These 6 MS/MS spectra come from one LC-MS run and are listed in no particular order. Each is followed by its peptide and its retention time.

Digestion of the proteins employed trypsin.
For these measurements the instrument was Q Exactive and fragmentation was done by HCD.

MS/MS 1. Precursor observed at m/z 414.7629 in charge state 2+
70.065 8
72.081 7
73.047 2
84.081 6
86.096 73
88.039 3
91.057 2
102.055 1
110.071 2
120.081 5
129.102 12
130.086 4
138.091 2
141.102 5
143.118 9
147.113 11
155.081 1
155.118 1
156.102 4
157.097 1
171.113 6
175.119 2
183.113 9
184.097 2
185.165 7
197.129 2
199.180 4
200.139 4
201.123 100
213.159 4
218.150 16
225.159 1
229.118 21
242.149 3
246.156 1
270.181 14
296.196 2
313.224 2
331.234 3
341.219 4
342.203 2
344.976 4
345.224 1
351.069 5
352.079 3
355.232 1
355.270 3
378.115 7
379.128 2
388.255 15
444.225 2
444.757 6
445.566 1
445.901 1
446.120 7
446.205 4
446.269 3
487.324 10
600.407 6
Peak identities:
| m/z | ion |
|---|---|
| 147.11 | y1 +K |
| 218.15 | y2 +A |
| 331.23 | y3 +L |
| 388.26 | y4 +G |
| 487.32 | y5 +V |
| 600.41 | y6 +L |
| 229.12 | b2 +DL |
| 342.20 | b3 +L |
| 129.10 | y1-H2O |
| 130.09 | y1-NH3 |
| 200.14 | y2-H2O |
| 313.22 | y3-H2O |
| 88.04 | a1 |
| 201.12 | a2 |
| 143.12 | int(GL-CO) |
| 157.10 | int(VG) |
| 171.11 | int(GL) |
| 185.17 | int(LV-CO) |
| 213.16 | int(LV) |
| 242.15 | int(GLA) |
| 270.18 | int(LVG) |
| 341.22 | int(VGLA) |
| 72.08 | imm(V) |
| 84.08 | imm(K-NH3) |
| 86.10 | imm(L/I) |
Candidate: DLLVGLAK
Probability: 0.99
Could also be: nothing close
Elution time: 18.9 minutes

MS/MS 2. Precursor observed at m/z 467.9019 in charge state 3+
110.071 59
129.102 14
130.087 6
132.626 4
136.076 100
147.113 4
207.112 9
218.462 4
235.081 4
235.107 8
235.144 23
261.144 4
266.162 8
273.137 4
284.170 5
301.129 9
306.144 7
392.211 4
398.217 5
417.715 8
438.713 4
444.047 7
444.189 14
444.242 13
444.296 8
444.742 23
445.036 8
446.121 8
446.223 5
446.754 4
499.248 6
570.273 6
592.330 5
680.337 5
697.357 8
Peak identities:
| m/z | ion |
|---|---|
| 147.11 | y1 +K |
| 284.17 | y2 +H |
| 398.22 | y3 +N |
| 697.36 | y6 +EAV |
| 417.72 | y7^2 +H |
| 499.25 | y8^2 +Y |
| 570.27 | y10^2 +AA |
| 129.10 | y1-H2O |
| 130.09 | y1-NH3 |
| 266.16 | y2-H2O |
| 680.34 | y6-NH3 |
| 235.14 | a2 |
| 207.11 | int(YA-CO) |
| 235.11 | int(YA) |
| 301.13 | int(YH) |
| 306.14 | int(YAA) |
| 110.07 | imm(H) |
| 136.08 | imm(Y) |
Candidate: VYAAYHEAVNHK
Probability: 0.99
Could also be: nothing close
Elution time: 8.9 minutes

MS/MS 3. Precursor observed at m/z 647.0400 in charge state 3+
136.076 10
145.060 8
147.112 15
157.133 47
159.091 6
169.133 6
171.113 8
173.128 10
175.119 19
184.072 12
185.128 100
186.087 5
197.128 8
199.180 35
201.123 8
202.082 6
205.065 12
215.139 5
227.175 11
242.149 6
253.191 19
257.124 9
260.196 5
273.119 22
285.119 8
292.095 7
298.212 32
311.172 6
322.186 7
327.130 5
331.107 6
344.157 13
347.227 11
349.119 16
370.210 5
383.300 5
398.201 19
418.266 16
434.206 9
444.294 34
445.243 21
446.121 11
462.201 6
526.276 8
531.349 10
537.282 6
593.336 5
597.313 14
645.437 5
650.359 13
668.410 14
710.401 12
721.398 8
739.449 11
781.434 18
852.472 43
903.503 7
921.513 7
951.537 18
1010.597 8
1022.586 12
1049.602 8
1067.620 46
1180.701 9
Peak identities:
| m/z | ion |
|---|---|
| 147.11 | y1 +K |
| 260.20 | y2 +L |
| 347.23 | y3 +S |
| 418.27 | y4 +A |
| 531.35 | y5 +L |
| 668.41 | y6 +H |
| 739.45 | y7 +A |
| 1010.60 | y10 +GTL |
| 1067.62 | y11 +G |
| 1180.70 | y12 +I |
| 185.13 | b2 +IA |
| 298.21 | b3 +L |
| 201.12 | y4-NH3^2 |
| 1049.60 | y11-H2O |
| 157.13 | a2 |
| 184.07 | int(GSG-H2O) |
| 202.08 | int(GSG) |
| 292.10 | int(SGM(ox)) |
| 322.19 | int(LAH) |
| 349.12 | int(GSGM(ox)) |
Candidate: IALIGSGM(ox)IGGTLAHLASLK
Probability: 0.99
Could also be: nothing close
Elution time: 22.4 minutes

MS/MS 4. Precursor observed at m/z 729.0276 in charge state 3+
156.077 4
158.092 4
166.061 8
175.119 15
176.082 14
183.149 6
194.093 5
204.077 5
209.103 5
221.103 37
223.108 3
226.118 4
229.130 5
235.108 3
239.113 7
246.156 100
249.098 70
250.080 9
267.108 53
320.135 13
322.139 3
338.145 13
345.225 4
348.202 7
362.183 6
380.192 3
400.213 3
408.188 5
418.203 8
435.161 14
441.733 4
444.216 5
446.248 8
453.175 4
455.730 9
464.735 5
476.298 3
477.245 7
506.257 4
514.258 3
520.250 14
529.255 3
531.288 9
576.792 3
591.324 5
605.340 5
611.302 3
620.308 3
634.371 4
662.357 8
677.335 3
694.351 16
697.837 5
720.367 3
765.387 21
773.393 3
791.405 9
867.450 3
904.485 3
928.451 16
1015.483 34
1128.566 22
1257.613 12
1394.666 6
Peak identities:
| m/z | ion |
|---|---|
| 175.12 | y1 +R |
| 246.16 | y2 +A |
| 418.20 | y4 +GD |
| 531.29 | y5 +L |
| 694.35 | y6 +Y |
| 765.39 | y7 +A |
| 1015.48 | y9 +SY |
| 1128.57 | y10 +I |
| 1394.67 | y12 +HE |
| 697.84 | y12^2 |
| 267.11 | b2 +EH |
| 338.15 | b3 +A |
| 453.18 | b4 +D |
| 791.41 | b7 +KPI |
| 464.74 | b8^2 +H |
| 529.26 | b9^2 +E |
| 1257.61 | b11 +IS |
| 158.09 | y1-NH3 |
| 229.13 | y2-NH3 |
| 514.26 | y5-NH3 |
| 249.10 | b2-H2O |
| 320.14 | b3-H2O |
| 435.16 | b4-H2O |
| 773.39 | b7-H2O |
| 455.73 | b8-H2O^2 |
| 520.25 | b9-H2O^2 |
| 576.79 | b10-H2O^2 |
| 620.31 | b11-H2O^2 |
| 239.11 | a2 |
| 209.10 | int(HA) |
| 235.11 | int(YA) |
| 322.14 | int(SYA) |
| 348.20 | int(PIH) |
| 362.18 | int(IHE-H2O) |
| 380.19 | int(IHE) |
| 476.30 | int(KPIH) |
| 477.25 | int(PIHE) |
Candidate: EHADKPIHEISYAYLGDAR
Probability: 0.99
Could also be: nothing close
Elution time: 13.4 minutes

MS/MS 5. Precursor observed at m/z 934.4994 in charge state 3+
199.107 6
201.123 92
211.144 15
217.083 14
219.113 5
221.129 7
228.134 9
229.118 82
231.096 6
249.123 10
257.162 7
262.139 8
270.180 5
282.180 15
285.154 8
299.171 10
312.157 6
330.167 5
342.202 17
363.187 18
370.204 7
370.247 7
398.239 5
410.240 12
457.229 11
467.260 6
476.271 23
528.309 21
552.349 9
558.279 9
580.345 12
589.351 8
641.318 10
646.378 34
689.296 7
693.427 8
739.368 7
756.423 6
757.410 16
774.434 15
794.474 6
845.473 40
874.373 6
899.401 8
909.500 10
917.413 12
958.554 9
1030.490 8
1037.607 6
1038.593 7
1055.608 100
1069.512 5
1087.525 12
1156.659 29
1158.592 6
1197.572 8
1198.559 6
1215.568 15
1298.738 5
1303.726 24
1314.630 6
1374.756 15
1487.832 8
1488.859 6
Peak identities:
| m/z | ion |
|---|---|
| 262.14 | y2 +DK |
| 363.19 | y3 +T |
| 476.27 | y4 +L |
| 589.35 | y5 +L |
| 646.38 | y6 +G |
| 774.43 | y7 +Q |
| 845.47 | y8 +A |
| 958.55 | y9 +L |
| 1055.61 | y10 +P |
| 528.31 | y10^2 |
| 1156.66 | y11 +T |
| 1303.73 | y12 +F |
| 1374.76 | y13 +A |
| 1487.83 | y14 +I |
| 229.12 | b2 +DL |
| 342.20 | b3 +L |
| 457.23 | b4 +D |
| 558.28 | b5 +T |
| 917.41 | b8 +TEE |
| 1030.49 | b9 +L |
| 1087.53 | b10 +G |
| 1215.57 | b12 +AG |
| 1314.63 | b13 +V |
| 756.42 | y7-H2O |
| 757.41 | y7-NH3 |
| 1037.61 | y10-H2O |
| 1038.59 | y10-NH3 |
| 641.32 | b6-H2O |
| 899.40 | b8-H2O |
| 1069.51 | b10-H2O |
| 1197.57 | b12-H2O |
| 201.12 | a2 |
| 199.11 | int(TP) |
| 211.14 | int(PL) |
| 217.08 | int(DT) |
| 219.11 | int(AF) |
| 221.13 | int(FT-CO) |
| 228.13 | int(AGV) |
| 231.10 | int(TE) |
| 249.12 | int(FT) |
| 270.18 | int(GVI) |
| 282.18 | int(PLA) |
| 285.15 | int(GAGV) |
| 299.17 | int(QGL) |
| 312.16 | int(LDT-H2O) |
| 330.17 | int(LDT) |
| 410.24 | int(PLAQ) |
| 467.26 | int(PLAQG) |
| 580.35 | int(PLAQGL) |
Candidate: DLLDTTEELGAGVIAFTPLAQGLLTDK
Probability: 0.99
Could also be: nothing close
Elution time: 27.4 minutes

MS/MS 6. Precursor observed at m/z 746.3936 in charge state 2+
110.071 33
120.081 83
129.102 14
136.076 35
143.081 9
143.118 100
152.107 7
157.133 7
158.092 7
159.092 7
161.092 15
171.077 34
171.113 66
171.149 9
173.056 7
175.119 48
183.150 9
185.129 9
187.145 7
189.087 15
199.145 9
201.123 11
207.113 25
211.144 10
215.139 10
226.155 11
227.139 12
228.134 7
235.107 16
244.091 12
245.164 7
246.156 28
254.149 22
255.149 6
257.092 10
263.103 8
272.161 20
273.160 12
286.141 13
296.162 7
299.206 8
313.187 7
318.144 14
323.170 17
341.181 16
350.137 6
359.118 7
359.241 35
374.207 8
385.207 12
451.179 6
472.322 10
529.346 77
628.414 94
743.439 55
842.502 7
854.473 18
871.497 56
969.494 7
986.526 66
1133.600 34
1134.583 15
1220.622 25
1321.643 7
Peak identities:
| m/z | ion |
|---|---|
| 175.12 | y1 +R |
| 246.16 | y2 +A |
| 359.24 | y3 +L |
| 472.32 | y4 +L |
| 529.35 | y5 +G |
| 628.41 | y6 +V |
| 743.44 | y7 +D |
| 871.50 | y8 +Q |
| 986.53 | y9 +D |
| 1133.60 | y10 +F |
| 1220.62 | y11 +S |
| 171.11 | b2 +GL |
| 272.16 | b3 +T |
| 158.09 | y1-NH3 |
| 854.47 | y8-NH3 |
| 969.49 | y9-NH3 |
| 254.15 | b3-H2O |
| 341.18 | b4-H2O |
| 143.12 | a2 |
| 157.13 | int(LA-CO) |
| 161.09 | int(TS-CO) |
| 171.08 | int(TS-H2O) |
| 185.13 | int(LA) |
| 187.15 | int(LT-CO) |
| 189.09 | int(TS) |
| 207.11 | int(SF-CO) |
| 215.14 | int(LT) |
| 235.11 | int(SF) |
| 244.09 | int(DQ) |
| 263.10 | int(FD) |
| 350.14 | int(SFD) |
| 359.12 | int(DQD) |
| 385.21 | int(DVGL) |
| 451.18 | int(TSFD) |
| 120.08 | imm(F) |
Candidate: GLTSFDQDVGLLAR
Probability: 0.99
Could also be: nothing close
Elution time: 20.7 minutes